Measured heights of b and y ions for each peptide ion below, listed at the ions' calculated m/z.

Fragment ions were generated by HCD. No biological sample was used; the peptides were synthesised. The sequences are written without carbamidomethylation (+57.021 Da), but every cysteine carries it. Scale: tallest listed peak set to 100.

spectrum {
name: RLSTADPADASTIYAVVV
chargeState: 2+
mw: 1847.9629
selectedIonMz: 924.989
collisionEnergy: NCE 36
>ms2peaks
[217.155, 10] "y2", [464.230, 63] "b9^2", [499.749, 67] "b10^2", [529.309, 5] "b5", [543.265, 3] "b11^2", [644.336, 100] "b6"
[731.862, 4] "b14^2", [767.381, 3] "b15^2", [812.426, 17] "b8", [927.453, 52] "b9", [998.490, 22] "b10", [1085.522, 3] "b11"
[1186.570, 37] "b12", [1299.654, 29] "b13", [1462.717, 3] "b14", [1533.754, 10] "b15"
}

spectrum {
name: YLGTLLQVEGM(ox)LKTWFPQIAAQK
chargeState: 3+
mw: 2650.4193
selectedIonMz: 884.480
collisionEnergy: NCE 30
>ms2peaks
[147.113, 12] "y1", [275.171, 16] "y2", [277.155, 82] "b2", [334.176, 26] "b3", [346.208, 29] "y3", [378.224, 9] "y7^2"
[435.224, 33] "b4", [548.308, 11] "b5", [658.388, 5] "y6", [661.392, 8] "b6", [755.441, 100] "y7", [789.429, 8] "y13^2"
[789.451, 8] "b7", [817.940, 23] "y14^2", [882.461, 28] "y15^2", [902.509, 36] "y8", [931.995, 36] "y16^2", [996.025, 50] "y17^2"
[997.526, 8] "b17^2", [1052.567, 59] "y18^2", [1088.589, 22] "y9", [1109.109, 21] "y19^2", [1159.632, 7] "y20^2", [1188.143, 71] "y21^2"
[1189.135, 56] "b21^2", [1189.636, 41] "y10", [1244.685, 7] "y22^2", [1317.731, 16] "y11"
}

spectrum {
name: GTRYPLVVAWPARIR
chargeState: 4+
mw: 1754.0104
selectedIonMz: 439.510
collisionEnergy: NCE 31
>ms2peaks
[158.092, 1] "b3^2", [159.076, 1] "b2", [175.119, 8] "y1", [239.624, 1] "b4^2", [288.150, 28] "b5^2", [288.203, 1] "y2"
[306.701, 20] "y5^2", [315.178, 8] "b3", [323.531, 1] "y8^3", [344.692, 9] "b6^2", [394.227, 3] "b7^2", [399.740, 24] "y6^2"
[426.600, 1] "y11^3", [435.259, 59] "y7^2", [443.761, 1] "b8^2", [444.304, 1] "y3", [478.241, 13] "b4", [484.793, 100] "y8^2"
[515.341, 1] "y4", [532.988, 1] "y13^3", [534.327, 62] "y9^2", [566.670, 1] "y14^3", [575.294, 1] "b5", [590.869, 5] "y10^2"
[612.394, 14] "y5", [639.396, 1] "y11^2", [688.378, 28] "b6", [787.446, 9] "b7", [798.473, 1] "y6", [869.510, 2] "y7"
[886.515, 1] "b8"
}

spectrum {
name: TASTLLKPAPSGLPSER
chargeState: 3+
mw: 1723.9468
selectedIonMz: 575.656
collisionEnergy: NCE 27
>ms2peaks
[173.092, 39] "b2", [175.119, 3] "y1", [244.627, 16] "y4^2", [260.124, 6] "b3", [301.169, 1] "y5^2", [304.162, 1] "y2"
[361.172, 1] "b4", [391.194, 4] "y3", [421.722, 25] "y8^2", [457.241, 1] "y9^2", [474.256, 4] "b5", [488.246, 61] "y4"
[505.767, 10] "y10^2", [569.814, 21] "y11^2", [587.340, 4] "b6", [601.330, 3] "y5", [626.356, 18] "y12^2", [658.352, 10] "y6"
[682.898, 16] "y13^2", [733.422, 21] "y14^2", [745.384, 12] "y7", [776.938, 100] "y15^2", [812.457, 9] "y16^2", [842.437, 18] "y8"
[883.525, 7] "b9", [913.474, 3] "y9", [1010.527, 60] "y10", [1124.631, 8] "b12", [1138.621, 4] "y11", [1237.715, 1] "b13"
}

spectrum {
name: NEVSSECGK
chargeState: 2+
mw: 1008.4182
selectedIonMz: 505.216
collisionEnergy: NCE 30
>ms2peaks
[147.113, 16] "y1", [204.134, 5] "y2", [244.093, 54] "b2", [343.161, 30] "b3", [364.165, 15] "y3", [493.208, 9] "y4"
[580.240, 20] "y5", [667.272, 100] "y6", [766.340, 85] "y7"
}

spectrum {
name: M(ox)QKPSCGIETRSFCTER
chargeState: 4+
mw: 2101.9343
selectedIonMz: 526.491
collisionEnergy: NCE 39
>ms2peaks
[175.119, 37] "y1", [276.101, 6] "b2", [304.162, 4] "y2", [405.209, 8] "y3", [478.224, 4] "y7^2", [528.748, 63] "y8^2"
[565.240, 10] "y4", [567.256, 9] "y14^3", [588.281, 4] "b5", [593.269, 100] "y9^2", [609.954, 3] "y15^3", [649.812, 21] "y10^2"
[652.808, 2] "b11^2", [678.322, 67] "y11^2", [712.308, 5] "y5", [758.338, 20] "y12^2", [799.340, 16] "y6", [801.854, 26] "y13^2"
[850.380, 46] "y14^2"
}

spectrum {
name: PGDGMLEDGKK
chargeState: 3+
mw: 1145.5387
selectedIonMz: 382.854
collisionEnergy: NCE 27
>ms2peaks
[147.113, 15] "y1", [155.081, 6] "b2", [166.618, 10] "y3^2", [224.132, 9] "y4^2", [270.108, 33] "b3", [275.208, 5] "y2"
[288.653, 7] "y5^2", [327.130, 48] "b4", [332.229, 38] "y3", [345.195, 10] "y6^2", [439.226, 7] "y8^2", [447.256, 73] "y4"
[458.170, 100] "b5", [496.740, 5] "y9^2", [525.250, 10] "y10^2", [571.254, 22] "b6", [576.299, 93] "y5", [689.383, 31] "y6"
[700.297, 2] "b7", [877.445, 2] "y8"
}

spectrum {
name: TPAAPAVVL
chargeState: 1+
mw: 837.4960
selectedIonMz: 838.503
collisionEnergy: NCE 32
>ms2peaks
[270.145, 66] "b3", [341.182, 100] "b4", [498.329, 68] "y5", [509.272, 45] "b6", [608.340, 30] "b7", [707.409, 28] "b8"
}

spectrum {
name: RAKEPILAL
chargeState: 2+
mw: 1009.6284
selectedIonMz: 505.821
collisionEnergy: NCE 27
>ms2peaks
[132.102, 13] "y1", [203.139, 42] "y2", [228.146, 1] "b2", [243.145, 1] "b4^2", [291.672, 8] "b5^2", [316.223, 13] "y3"
[348.214, 50] "b6^2", [356.240, 6] "b3", [392.252, 1] "y7^2", [404.756, 100] "b7^2", [429.307, 1] "y4", [440.274, 99] "b8^2"
[485.283, 20] "b4", [526.360, 6] "y5", [582.336, 4] "b5", [695.420, 47] "b6", [783.497, 1] "y7", [808.504, 36] "b7"
[854.535, 1] "y8", [879.541, 9] "b8"
}

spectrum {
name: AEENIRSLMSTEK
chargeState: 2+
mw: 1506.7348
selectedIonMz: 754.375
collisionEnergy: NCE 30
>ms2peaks
[147.113, 100] "y1", [201.087, 38] "b2", [276.155, 54] "y2", [330.130, 5] "b3", [377.203, 33] "y3", [444.173, 16] "b4"
[457.241, 8] "b8^2", [464.235, 58] "y4", [557.257, 8] "b5", [589.814, 35] "y10^2", [595.276, 25] "y5", [654.335, 94] "y11^2"
[713.358, 9] "b6", [718.856, 20] "y12^2", [795.392, 22] "y7", [800.390, 6] "b7", [913.474, 55] "b8", [951.493, 20] "y8"
[1044.514, 92] "b9", [1131.546, 44] "b10", [1178.620, 6] "y10", [1232.594, 55] "b11", [1307.662, 7] "y11", [1361.637, 82] "b12"
}

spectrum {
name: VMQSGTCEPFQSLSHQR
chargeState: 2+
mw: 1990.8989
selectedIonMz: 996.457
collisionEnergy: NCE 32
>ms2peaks
[175.119, 12] "y1", [231.116, 24] "b2", [359.175, 11] "b3", [440.236, 11] "y3", [527.268, 43] "y4", [550.286, 8] "y9^2"
[727.385, 28] "y6", [764.307, 7] "b7", [855.443, 8] "y7", [881.402, 13] "y15^2", [946.923, 12] "y16^2", [1099.564, 100] "y9"
[1228.607, 14] "y10", [1633.739, 9] "y14"
}

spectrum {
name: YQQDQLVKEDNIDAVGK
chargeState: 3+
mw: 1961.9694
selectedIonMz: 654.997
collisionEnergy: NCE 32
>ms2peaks
[147.113, 17] "y1", [204.134, 100] "y2", [292.129, 79] "b2", [303.203, 34] "y3", [374.240, 42] "y4", [420.188, 7] "b3"
[489.267, 34] "y5", [535.215, 6] "b4", [544.783, 39] "y10^2", [594.317, 14] "y11^2", [602.351, 10] "y6", [624.299, 2] "b10^2"
[650.859, 11] "y12^2", [663.273, 6] "b5", [681.320, 1] "b11^2", [714.888, 17] "y13^2", [716.394, 16] "y7", [737.862, 1] "b12^2"
[772.402, 28] "y14^2", [776.357, 6] "b6", [795.376, 2] "b13^2", [831.421, 23] "y8", [836.431, 67] "y15^2", [875.426, 4] "b7"
[900.460, 12] "y16^2", [960.463, 38] "y9", [1088.558, 42] "y10", [1187.627, 20] "y11", [1247.590, 1] "b10", [1300.711, 6] "y12"
[1361.633, 1] "b11", [1428.769, 1] "y13", [1543.796, 1] "y14"
}